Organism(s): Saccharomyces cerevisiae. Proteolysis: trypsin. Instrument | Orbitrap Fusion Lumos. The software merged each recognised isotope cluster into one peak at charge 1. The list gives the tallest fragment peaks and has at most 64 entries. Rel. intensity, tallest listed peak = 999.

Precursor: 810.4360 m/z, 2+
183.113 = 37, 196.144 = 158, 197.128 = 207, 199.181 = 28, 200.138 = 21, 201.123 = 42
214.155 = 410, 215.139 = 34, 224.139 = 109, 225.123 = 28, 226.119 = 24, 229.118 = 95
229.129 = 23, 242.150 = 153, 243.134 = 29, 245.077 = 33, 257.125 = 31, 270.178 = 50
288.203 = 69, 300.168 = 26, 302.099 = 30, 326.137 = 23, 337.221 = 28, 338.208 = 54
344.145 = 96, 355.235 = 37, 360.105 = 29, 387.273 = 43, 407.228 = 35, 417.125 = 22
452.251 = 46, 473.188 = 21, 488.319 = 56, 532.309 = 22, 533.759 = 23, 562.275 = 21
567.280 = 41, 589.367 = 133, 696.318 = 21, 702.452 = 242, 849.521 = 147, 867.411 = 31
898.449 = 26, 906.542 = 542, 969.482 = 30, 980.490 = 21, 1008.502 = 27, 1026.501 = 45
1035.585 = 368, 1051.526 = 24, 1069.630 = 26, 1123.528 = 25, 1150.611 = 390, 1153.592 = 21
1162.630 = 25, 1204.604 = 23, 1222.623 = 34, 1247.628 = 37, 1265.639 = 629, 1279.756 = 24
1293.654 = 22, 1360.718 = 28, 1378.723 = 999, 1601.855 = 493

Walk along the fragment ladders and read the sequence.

From precursor m/z 810.4360 and charge 2+, the neutral mass comes to 1618.857 Da.

y series (read from the C-terminus; start 19.018, water plus a proton):
y2 288.203: +269.185 = a gap that fits L/I + R (order open)
y3 387.273: +99.070 = V
y4 488.319: +101.046 = T
y5 589.367: +101.048 = T
y6 702.452: +113.085 = L/I
y7 849.521: +147.069 = F
y8 906.542: +57.021 = G
y9 1035.585: +129.043 = E
y10 1150.611: +115.026 = D
y11 1265.639: +115.028 = D
y12 1378.723: +113.084 = L/I
Whole peptide (MH+) minus the last y ion: 241.14 = a gap that fits L/I + Q (order open)

b ladder, starting at 1.007 for a proton, read from the N-terminus:
b2 242.150: +241.143 = a gap that fits L/I + Q (order open)
b3 355.235: +113.085 = L/I

Result: [241.143]LDDEGFLTTV[269.185], incomplete where a mass is shown. Each L may be isoleucine.

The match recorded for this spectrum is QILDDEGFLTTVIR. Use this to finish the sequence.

Gap 241.143 -> QI (241.143)
Gap 269.185 -> IR (269.185)
Peptide mass: 1618.857 Da (calculated).

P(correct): 0.99
Ion assignments: int. TV-18 at 183.113, int. LT-18 at 197.128, int. TV at 201.123, a2 at 214.155, int. LT at 215.139, b2-18 at 224.139, b2-17 at 225.123, int. LD at 229.118, b2 at 242.150, int. DE at 245.077, y2 at 288.203, int. DEG at 302.099, b3-18 at 337.221, b3-17 at 338.208, int. LDD at 344.145, b3 at 355.235, int. DDE at 360.105, y3 at 387.273, int. DDEG at 417.125, b4-18 at 452.251, int. LDDE at 473.188, y4 at 488.319, b5-18 at 567.280, y5 at 589.367, b6-18 at 696.318, y6 at 702.452, y7 at 849.521, y8 at 906.542, y9 at 1035.585, y10 at 1150.611, y11-18 at 1247.628, y11 at 1265.639, y12-18 at 1360.718, y12 at 1378.723